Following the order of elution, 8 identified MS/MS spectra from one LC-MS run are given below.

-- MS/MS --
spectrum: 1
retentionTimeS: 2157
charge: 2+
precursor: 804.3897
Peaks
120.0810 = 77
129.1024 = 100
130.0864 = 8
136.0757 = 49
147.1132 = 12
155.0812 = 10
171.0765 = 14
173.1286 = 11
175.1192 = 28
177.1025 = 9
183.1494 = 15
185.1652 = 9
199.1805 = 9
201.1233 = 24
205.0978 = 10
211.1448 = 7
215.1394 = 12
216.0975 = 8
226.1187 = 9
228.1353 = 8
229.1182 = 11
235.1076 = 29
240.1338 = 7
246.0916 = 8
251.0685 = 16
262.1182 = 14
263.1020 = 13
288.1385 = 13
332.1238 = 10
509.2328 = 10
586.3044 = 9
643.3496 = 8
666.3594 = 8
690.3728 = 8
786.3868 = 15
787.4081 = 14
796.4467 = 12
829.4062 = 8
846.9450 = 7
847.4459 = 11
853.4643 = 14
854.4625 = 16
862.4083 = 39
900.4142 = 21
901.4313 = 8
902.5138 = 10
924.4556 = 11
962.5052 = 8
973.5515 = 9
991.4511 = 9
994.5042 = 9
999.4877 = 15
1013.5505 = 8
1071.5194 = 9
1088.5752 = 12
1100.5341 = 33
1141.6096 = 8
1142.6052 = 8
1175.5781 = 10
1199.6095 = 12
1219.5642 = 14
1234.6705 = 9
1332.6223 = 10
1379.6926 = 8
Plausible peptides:
1) FKNFNQAFGFMTR: probable, 85%
Mods: none | Elemental formula: C75H106N20O18S | Error: -4.1 ppm | Share of listed intensity explained: 14% | Bond coverage: 4 of 12 | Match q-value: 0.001
Explained peaks: 120.0810: Imm-F, 175.1192: y1, 829.4062: y7, 1071.5194: y9, 1332.6223: b11

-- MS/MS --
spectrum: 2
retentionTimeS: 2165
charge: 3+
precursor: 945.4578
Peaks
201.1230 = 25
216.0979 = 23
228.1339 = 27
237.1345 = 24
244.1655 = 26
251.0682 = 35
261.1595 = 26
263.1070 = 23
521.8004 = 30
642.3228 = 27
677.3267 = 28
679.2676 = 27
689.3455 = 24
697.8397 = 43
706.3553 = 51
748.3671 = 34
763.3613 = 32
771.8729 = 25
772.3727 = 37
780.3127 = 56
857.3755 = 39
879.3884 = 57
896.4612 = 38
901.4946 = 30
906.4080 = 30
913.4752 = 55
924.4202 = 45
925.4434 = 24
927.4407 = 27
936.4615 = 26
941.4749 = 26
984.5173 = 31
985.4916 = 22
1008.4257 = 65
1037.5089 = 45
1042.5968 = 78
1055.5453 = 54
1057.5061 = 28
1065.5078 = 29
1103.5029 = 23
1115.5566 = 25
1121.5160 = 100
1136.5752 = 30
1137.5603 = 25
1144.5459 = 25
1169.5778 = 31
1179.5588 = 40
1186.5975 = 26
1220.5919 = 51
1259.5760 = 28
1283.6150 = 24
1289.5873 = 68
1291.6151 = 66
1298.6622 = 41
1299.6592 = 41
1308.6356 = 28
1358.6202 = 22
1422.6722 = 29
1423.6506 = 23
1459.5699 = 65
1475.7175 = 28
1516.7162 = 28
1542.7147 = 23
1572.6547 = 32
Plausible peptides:
1) AHGGSAQESVLVDGYALNCTIASQAM[+15.9949]PK: probable, 90%
Explained peaks: 216.0979: int GSA, 244.1655: y2, 677.3267: y6, 748.3671: y7, 763.3613: b16-17(2+), 771.8729: b16(2+), 772.3727: b16(2+)+i, 906.4080: b10-18, 924.4202: b10, 1037.5089: b11, 1065.5078: y10, 1115.5566: y11-64, 1136.5752: b12, 1179.5588: y11, 1291.6151: b14-17, 1308.6356: b14, 1542.7147: b16

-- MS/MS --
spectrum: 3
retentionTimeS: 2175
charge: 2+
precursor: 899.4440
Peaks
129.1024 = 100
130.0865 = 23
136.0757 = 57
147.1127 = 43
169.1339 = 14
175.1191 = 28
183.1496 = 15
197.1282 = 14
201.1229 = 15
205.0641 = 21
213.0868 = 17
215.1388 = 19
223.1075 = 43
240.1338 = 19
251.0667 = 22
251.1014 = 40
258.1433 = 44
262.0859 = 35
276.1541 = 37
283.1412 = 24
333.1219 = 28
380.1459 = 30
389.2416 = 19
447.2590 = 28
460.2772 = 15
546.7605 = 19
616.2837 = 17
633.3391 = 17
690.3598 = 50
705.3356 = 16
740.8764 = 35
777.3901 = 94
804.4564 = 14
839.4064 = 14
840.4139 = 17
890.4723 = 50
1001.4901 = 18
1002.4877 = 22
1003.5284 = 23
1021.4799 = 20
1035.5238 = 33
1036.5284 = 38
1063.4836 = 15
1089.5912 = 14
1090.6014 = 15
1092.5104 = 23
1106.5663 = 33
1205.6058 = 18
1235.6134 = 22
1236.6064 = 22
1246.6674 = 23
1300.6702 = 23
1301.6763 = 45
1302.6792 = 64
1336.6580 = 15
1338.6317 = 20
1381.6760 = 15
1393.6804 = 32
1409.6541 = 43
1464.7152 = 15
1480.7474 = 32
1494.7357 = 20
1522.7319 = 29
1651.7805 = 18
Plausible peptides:
1) TCIPSFREEFQAIEK: probable, 90%
Explained peaks: 129.1024: y1-18, 130.0865: y1-17, 147.1127: y1, 205.0641: b2, 258.1433: y2-18, 276.1541: y2, 389.2416: y3, 460.2772: y4, 705.3356: b12(2+), 740.8764: y12(2+), 840.4139: y14-17(2+), 1063.4836: b9, 1338.6317: b11, 1409.6541: b12, 1480.7474: y12, 1494.7357: a13, 1522.7319: b13, 1651.7805: b14

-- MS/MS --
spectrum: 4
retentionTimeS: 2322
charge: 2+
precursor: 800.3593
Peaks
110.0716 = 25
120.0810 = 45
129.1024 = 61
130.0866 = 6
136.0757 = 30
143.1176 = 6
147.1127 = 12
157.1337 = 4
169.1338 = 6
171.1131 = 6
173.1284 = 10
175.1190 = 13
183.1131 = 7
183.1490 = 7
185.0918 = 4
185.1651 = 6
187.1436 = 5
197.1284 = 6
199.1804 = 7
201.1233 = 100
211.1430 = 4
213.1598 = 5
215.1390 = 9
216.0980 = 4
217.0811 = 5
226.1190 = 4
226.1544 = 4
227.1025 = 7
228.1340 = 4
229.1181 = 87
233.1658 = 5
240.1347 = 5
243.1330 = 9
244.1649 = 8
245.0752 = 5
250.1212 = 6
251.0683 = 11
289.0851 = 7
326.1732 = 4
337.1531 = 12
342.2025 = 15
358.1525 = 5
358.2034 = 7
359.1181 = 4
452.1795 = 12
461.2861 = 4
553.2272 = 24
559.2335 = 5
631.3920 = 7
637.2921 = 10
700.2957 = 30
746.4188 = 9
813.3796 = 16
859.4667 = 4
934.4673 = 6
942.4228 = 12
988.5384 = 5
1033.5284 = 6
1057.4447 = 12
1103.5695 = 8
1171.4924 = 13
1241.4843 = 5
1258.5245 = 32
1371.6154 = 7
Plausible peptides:
1) DLLSNDELFTDSCK: probable, 90%
Explained peaks: 120.0810: Imm-F, 129.1024: y1-18, 130.0866: y1-17, 147.1127: y1, 201.1233: a2, 215.1390: int EL-28, 217.0811: int TD, 229.1181: b2, 243.1330: int EL, 245.0752: int DE, 250.1212: y2, 337.1531: y3, 342.2025: b3, 359.1181: int NDE, 452.1795: y4, 553.2272: y5, 700.2957: y6, 813.3796: y7, 942.4228: y8, 1057.4447: y9, 1171.4924: y10, 1258.5245: y11, 1371.6154: y12

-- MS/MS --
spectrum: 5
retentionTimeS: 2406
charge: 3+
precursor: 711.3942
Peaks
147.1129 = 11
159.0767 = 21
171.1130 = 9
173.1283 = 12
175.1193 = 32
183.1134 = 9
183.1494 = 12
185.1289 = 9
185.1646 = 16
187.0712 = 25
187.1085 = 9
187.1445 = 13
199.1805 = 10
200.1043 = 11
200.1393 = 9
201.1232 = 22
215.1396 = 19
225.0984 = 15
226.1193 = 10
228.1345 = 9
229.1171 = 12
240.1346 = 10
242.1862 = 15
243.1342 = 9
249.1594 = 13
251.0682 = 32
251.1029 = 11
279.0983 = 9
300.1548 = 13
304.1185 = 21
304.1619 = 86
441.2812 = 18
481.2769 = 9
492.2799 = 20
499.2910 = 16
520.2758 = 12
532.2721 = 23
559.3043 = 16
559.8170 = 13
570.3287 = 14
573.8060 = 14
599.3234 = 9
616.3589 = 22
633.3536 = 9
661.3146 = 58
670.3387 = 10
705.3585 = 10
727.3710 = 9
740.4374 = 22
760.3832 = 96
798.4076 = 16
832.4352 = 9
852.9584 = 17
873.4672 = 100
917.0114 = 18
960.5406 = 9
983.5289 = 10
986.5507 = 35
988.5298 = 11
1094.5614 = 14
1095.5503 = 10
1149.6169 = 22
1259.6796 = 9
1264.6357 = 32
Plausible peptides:
1) DALKAAGLKDYLLVELDER: secure, 99%
Mods: none | Elemental formula: C95H158N24O31 | Error: +3.9 ppm | Share of listed intensity explained: 67% | Bond coverage: 15 of 18 | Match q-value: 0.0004
Explained peaks: 159.0767: a2, 171.1130: int GL, 175.1193: y1, 185.1289: int AL, 187.0712: b2, 200.1043: int AAG, 200.1393: int KA, 201.1232: int VE-28, 215.1396: int EL-28, 229.1171: int VE, 242.1862: int LK, 243.1342: int EL, 251.1029: int DY-28, 279.0983: int DY, 300.1548: b3, 304.1619: y2, 481.2769: b5-18, 492.2799: b10(2+), 499.2910: b5, 520.2758: int LKDY, 532.2721: y4, 570.3287: b6, 573.8060: b11(2+), 661.3146: y5, 740.4374: b8, 760.3832: y6, 852.9584: y15(2+), 873.4672: y7, 917.0114: y16(2+), 986.5507: y8, 1149.6169: y9, 1264.6357: y10

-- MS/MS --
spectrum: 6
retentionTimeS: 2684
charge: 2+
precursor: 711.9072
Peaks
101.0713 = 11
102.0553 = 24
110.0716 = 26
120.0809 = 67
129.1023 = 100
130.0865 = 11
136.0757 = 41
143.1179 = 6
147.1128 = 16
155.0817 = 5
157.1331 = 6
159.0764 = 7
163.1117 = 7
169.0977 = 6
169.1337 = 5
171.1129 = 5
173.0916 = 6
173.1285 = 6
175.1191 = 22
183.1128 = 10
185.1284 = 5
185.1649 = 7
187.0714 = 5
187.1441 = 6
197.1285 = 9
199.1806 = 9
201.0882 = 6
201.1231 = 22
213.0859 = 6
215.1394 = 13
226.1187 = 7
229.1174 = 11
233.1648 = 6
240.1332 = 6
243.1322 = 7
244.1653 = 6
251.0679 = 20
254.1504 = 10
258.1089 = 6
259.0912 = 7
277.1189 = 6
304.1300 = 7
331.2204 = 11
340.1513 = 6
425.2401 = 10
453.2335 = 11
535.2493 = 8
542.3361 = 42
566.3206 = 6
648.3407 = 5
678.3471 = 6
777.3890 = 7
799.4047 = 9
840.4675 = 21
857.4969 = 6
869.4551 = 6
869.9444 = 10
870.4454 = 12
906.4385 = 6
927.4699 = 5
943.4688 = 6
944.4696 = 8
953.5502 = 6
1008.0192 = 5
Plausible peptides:
1) [-17.0265]-QLDLLGGGLIERR: probable, 90%
Mods: cyclisation to pyroglutamate on the N-terminus | Elemental formula: C62H107N19O19 | Error: +0.6 ppm | Share of listed intensity explained: 24% | Bond coverage: 5 of 12 | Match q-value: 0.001
Explained peaks: 101.0713: Imm-Q, 102.0553: Imm-E, 175.1191: y1, 197.1285: a2, 331.2204: y2, 340.1513: b3, 425.2401: a4, 453.2335: b4, 542.3361: y10(2+), 566.3206: b5, 840.4675: y8-17, 857.4969: y8, 953.5502: y9-17

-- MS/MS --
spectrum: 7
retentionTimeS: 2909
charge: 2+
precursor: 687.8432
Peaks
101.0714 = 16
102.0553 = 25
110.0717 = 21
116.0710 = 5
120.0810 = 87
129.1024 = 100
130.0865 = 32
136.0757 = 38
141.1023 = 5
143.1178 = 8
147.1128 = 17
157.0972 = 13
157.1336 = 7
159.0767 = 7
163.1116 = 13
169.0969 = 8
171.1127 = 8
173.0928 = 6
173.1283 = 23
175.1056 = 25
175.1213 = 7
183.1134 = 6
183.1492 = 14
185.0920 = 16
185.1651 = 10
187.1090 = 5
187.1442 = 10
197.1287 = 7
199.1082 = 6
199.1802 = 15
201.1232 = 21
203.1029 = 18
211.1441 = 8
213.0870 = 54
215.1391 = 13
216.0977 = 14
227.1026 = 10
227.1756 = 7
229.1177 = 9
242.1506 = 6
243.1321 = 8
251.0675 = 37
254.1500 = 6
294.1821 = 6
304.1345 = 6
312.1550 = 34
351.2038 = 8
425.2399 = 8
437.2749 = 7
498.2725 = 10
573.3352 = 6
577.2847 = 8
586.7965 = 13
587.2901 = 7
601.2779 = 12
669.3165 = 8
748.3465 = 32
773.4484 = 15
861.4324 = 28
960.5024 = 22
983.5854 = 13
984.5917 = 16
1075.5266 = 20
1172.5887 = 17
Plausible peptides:
1) TTPDVIFCFGFK: probable, 90%
Explained peaks: 120.0810: Imm-F, 129.1024: y1-18, 130.0865: y1-17, 147.1128: y1, 175.1056: a2, 185.0920: b2-18, 203.1029: b2, 294.1821: y2, 312.1550: int PDV, 351.2038: y3, 425.2399: int PDVI, 498.2725: y4, 586.7965: y10(2+), 601.2779: y5, 748.3465: y6, 861.4324: y7, 960.5024: y8, 1075.5266: y9, 1172.5887: y10

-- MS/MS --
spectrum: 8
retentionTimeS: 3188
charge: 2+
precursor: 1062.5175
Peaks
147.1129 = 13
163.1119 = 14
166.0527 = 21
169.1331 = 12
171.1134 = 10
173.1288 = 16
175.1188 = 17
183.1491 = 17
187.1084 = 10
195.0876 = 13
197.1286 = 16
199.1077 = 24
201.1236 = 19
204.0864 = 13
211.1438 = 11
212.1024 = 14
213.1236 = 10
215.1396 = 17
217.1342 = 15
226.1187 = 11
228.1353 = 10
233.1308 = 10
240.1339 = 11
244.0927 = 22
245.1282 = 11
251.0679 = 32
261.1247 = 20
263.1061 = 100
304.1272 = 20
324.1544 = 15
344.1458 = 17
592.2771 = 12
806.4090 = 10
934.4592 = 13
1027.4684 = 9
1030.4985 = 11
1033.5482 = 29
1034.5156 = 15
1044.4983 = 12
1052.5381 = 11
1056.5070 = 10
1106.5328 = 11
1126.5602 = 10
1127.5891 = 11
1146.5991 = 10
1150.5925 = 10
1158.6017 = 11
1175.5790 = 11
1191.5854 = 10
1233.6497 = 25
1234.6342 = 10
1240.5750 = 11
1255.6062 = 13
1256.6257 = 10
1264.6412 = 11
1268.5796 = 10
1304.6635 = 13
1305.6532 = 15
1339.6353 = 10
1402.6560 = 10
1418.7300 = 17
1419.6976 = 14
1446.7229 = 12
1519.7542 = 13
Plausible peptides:
1) DDLFNTNASIVQTLAEACAK: probable, 90%
Explained peaks: 147.1129: y1, 201.1236: y2-17, 304.1272: y3-17, 344.1458: b3, 592.2771: y6, 806.4090: y8, 934.4592: y9, 1033.5482: y10, 1146.5991: y11, 1233.6497: y12, 1304.6635: y13, 1402.6560: b13-17, 1418.7300: y14, 1419.6976: b13, 1519.7542: y15

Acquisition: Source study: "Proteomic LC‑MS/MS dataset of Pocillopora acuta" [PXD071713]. The biological material was derived from Pocillopora acuta. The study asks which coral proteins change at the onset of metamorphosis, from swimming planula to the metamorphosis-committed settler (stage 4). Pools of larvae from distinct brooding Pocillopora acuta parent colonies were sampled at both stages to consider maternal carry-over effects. Recorded for this sample: material: whole larvae (pool of 10); time: planula larva. Protein cleavage by trypsin. Instrument: Q Exactive HF (fragmentation by HCD).